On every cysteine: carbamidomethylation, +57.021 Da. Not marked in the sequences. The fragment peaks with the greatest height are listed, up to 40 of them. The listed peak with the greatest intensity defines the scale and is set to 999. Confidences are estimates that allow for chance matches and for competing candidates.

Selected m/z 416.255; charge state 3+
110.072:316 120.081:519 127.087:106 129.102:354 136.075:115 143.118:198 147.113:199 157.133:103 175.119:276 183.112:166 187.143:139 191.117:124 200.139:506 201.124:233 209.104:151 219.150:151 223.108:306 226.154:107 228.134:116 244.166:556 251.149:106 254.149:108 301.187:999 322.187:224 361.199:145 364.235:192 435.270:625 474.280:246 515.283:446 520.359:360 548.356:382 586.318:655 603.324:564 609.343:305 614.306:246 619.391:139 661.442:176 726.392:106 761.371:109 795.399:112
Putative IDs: {"LLHALLAVDGPK": "very high, 99%"}
Modified residues: none
Calculated monoisotopic mass: 1245.7445 Da
Explained intensity: 53%
Backbone bonds with an ion: 8 of 11
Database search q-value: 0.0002
Measured neutral mass: 1245.743 Da
Order not fixed by the main ion series: L1-H3, V8-D9
Assignments: immonium H 110.07, y1-H2O 129.10, y1 147.11, HA internal 209.10, y2-H2O 226.15, y2 244.17, LH internal 251.15, y3 301.19, LHA internal 322.19, b3 364.24, b4 435.27, y5 515.28, a5 520.36, b5 548.36, y6 586.32, b6 661.44

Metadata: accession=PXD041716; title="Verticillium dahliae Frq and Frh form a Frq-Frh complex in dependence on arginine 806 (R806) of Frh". This one is from Verticillium dahliae JR2. For digestion, trypsin was used. Acquisition instrument: Q Exactive HF. Note that fragments of known charge are reported as if singly charged.